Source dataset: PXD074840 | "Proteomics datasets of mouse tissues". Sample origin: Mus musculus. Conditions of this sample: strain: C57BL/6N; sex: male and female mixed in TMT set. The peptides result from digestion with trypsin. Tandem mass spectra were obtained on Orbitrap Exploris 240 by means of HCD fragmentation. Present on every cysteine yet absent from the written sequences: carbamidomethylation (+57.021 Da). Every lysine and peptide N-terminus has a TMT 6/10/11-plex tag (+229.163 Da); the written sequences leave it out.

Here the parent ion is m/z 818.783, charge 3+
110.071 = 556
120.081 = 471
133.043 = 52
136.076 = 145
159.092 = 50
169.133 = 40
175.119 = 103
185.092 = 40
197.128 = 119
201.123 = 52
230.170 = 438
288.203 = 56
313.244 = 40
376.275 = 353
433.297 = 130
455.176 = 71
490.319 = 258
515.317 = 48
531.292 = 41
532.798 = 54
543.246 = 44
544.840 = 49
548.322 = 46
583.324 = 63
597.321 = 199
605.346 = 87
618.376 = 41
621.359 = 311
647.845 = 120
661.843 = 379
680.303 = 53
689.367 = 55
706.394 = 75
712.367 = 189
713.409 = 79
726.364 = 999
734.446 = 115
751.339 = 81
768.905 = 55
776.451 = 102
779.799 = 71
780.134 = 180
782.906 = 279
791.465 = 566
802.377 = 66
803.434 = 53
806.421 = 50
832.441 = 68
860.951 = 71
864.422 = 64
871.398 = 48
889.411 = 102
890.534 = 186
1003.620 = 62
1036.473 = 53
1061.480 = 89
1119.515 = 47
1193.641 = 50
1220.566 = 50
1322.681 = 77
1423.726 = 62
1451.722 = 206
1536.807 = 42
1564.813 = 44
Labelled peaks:
- 376.28: y1
- 490.32: y2
- 621.36: y3
- 734.45: y4
- 791.47: y5
- 890.53: y6
- 1003.62: y7
- 532.80: b7²⁺
- 1193.64: b8
- 597.32: b8²⁺
- 1322.68: b9
- 661.84: b9²⁺
- 1451.72: b10
- 726.36: b10²⁺
- 1564.81: b11
- 782.91: b11²⁺
- 832.44: b12²⁺
- 860.95: b13²⁺
- 1423.73: a10
- 1536.81: a11
- 120.08: Imm-F
- 230.17: tag ion
Candidate: FRSETITEEELVGLMNK
Certainty: high
Molecular formula: C102[13C]8H182N24[15N]2O34S | Monoisotopic mass: 2453.3242 Da | Matched intensity: 60% | Observed mass: 2453.327 Da | Residues whose order the peaks leave open: F1-T7